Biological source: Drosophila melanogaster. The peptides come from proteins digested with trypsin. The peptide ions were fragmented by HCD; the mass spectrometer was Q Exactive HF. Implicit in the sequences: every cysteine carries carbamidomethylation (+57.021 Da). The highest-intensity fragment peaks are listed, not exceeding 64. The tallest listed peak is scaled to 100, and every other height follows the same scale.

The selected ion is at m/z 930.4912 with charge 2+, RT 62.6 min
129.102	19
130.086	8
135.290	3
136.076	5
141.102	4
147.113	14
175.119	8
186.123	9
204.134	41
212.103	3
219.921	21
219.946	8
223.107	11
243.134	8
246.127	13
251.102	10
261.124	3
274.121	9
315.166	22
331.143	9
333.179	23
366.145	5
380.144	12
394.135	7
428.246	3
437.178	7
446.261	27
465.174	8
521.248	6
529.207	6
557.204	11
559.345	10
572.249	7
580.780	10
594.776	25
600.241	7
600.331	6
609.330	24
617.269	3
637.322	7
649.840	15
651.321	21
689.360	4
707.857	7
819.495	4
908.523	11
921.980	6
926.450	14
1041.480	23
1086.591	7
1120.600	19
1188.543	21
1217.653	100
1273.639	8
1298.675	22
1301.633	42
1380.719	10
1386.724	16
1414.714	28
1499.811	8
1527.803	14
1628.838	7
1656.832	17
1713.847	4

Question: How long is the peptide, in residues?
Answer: Residue count: 16.

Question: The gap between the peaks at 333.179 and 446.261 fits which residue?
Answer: The difference is 113.082, which corresponds to leucine or isoleucine (L/I), residue mass 113.084.

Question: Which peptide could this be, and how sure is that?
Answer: CGILRPNDDFLILEGK
P(correct): 99%

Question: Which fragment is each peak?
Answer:
129.102,y1-H2O
130.086,y1-NH3
147.113,y1
186.123,y2-H2O
204.134,y2
212.103,internal PN
243.134,internal LE
315.166,y3-H2O
331.143,b3
333.179,y3
428.246,y4-H2O
446.261,y4
521.248,b9++
559.345,y5
594.776,b10++
600.331,b5
651.321,b11++
707.857,b12++
819.495,y7
921.980,precursor-NH3++
926.450,b8
1041.480,b9
1188.543,b10
1273.639,a11
1301.633,b11
1386.724,a12
1414.714,b12
1499.811,a13
1527.803,b13
1628.838,a14
1656.832,b14
1713.847,b15